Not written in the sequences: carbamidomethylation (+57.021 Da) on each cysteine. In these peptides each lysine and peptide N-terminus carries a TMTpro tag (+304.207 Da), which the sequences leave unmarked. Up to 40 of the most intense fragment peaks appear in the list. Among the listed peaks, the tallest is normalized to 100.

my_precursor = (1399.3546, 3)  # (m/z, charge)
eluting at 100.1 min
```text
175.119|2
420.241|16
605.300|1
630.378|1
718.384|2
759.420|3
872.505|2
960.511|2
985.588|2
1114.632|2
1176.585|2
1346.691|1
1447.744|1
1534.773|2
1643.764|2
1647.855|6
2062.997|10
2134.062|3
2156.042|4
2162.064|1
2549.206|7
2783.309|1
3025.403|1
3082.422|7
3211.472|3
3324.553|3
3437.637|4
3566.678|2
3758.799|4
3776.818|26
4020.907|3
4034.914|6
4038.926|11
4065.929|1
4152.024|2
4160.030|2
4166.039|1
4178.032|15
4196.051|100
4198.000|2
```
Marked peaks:
175.119	y1 +R
605.300	y5
718.384	y6 +I
960.511	y8 +LE
1176.585	y10 +SE
1346.691	y12 +GL
1447.744	y13 +T
1534.773	y14 +S
1647.855	y15 +L
2134.062	y20
2783.309	y28
3025.403	y31 +GGQ
3082.422	y32 +G
3211.472	y33 +E
3324.553	y34 +L
3437.637	y35 +L
3566.678	y36 +E
3776.818	y38 +PL
420.241	b1 +D
630.378	b3 +PL
759.420	b4 +E
872.505	b5 +L
985.588	b6 +L
1114.632	b7 +E
2062.997	b19
2162.064	b20 +V
2549.206	b24
3758.799	y38-H2O
4196.051	precursor
Possible identities: {"DPLELLEGGGQGAGGAQADVGSQDLSTGLSELEINTSQR and a sodium ion in place of a proton (+21.982 Da), position not fixed by the fragments": "90%"}
Protein match: Protein phosphatase 1F (Ppm1f, Q9WVR7); Protein's organism: Rattus norvegicus

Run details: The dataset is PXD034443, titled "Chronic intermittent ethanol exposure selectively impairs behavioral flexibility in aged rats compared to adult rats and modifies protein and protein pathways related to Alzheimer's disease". Species: Rattus norvegicus. Conditions of this sample: material: hippocampus; time: aged (70 weeks old at start); tmt mix: ethanol gavage and water gavage rats; fraction: 14. Enzyme used for proteolysis: trypsin. The data come from Q Exactive HF.